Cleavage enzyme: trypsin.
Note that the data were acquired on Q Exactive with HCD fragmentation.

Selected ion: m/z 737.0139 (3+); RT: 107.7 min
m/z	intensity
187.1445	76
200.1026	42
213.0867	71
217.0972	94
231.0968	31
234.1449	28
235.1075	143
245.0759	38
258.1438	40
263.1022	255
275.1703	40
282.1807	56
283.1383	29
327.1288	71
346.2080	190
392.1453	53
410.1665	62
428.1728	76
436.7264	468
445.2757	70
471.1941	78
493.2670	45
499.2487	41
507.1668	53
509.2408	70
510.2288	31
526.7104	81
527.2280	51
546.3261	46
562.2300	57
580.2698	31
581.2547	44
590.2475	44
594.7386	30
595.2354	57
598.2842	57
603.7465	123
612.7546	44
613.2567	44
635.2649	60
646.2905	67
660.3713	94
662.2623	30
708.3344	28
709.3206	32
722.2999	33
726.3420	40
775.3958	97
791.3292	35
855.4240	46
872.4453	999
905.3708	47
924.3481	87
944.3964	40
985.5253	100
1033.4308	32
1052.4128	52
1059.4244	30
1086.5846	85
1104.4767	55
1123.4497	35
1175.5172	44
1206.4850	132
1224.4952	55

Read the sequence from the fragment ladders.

Precursor at m/z 737.0139 and 3+, hence neutral mass 2208.020 Da.

The y-ion series, read from the C-terminus, with a start of 19.018 (water plus a proton):
y2 275.1703: +256.1525 = a gap that may be K + Q (this step gives no order)
y3 346.2080: +71.0377 = A
y4 445.2757: +99.0677 = V
y5 546.3261: +101.0504 = T
y6 660.3713: +114.0452 = N
y7 775.3958: +115.0245 = D
y8 872.4453: +97.0495 = P
y9 985.5253: +113.0800 = L/I
y10 1086.5846: +101.0593 = T
Spacing between the final y ion and MH+: 1122.44 = an unassigned stretch

b ladder, read from the N-terminal end, beginning with a proton (1.007):
b2 263.1022: +262.0949 = a gap that may be D + F, or M + M (this step gives no order)
b3 392.1453: +129.0431 = E
b4 507.1668: +115.0215 = D
b5 635.2649: +128.0981 = K
b6 722.2999: +87.0350 = S
b8 924.3481: +202.0482 = a gap that may be D + S (this step gives no order)
b9 1052.4128: +128.0647 = Q
b10 1123.4497: +71.0369 = A
b11 1224.4952: +101.0455 = T

So far the sequence reads {262.0949}EDKS{202.0482}QATLPDNTVA{256.1525}, with masses in place of the unread parts. Leu and Ile weigh the same, so both are written L.

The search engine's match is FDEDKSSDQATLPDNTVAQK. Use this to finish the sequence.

262.0949 = FD (calculated 262.095)
202.0482 = SD (calculated 202.059)
256.1525 = QK (calculated 256.154)
Peptide mass: 2208.018 Da (calculated).

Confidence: 0.99
Peak identities:
| m/z | ion |
|---|---|
| 200.1026 | int. QA |
| 213.0867 | int. PD |
| 235.1075 | a2 |
| 245.0759 | int. DE |
| 258.1438 | y2-NH3 |
| 263.1022 | b2 |
| 275.1703 | y2 |
| 327.1288 | int. PDN |
| 346.2080 | y3 |
| 392.1453 | b3 |
| 436.7264 | y8(2+) |
| 445.2757 | y4 |
| 493.2670 | y9(2+) |
| 507.1668 | b4 |
| 526.7104 | b9(2+) |
| 546.3261 | y5 |
| 562.2300 | b10(2+) |
| 598.2842 | int. PDNTVA |
| 603.7465 | b11-H2O(2+) |
| 612.7546 | b11(2+) |
| 613.2567 | b11(2+) isotope |
| 635.2649 | b5 |
| 660.3713 | y6 |
| 722.2999 | b6 |
| 775.3958 | y7 |
| 791.3292 | b7-H2O |
| 855.4240 | y8-NH3 |
| 872.4453 | y8 |
| 924.3481 | b8 |
| 985.5253 | y9 |
| 1052.4128 | b9 |
| 1086.5846 | y10 |
| 1123.4497 | b10 |
| 1206.4850 | b11-H2O |
| 1224.4952 | b11 |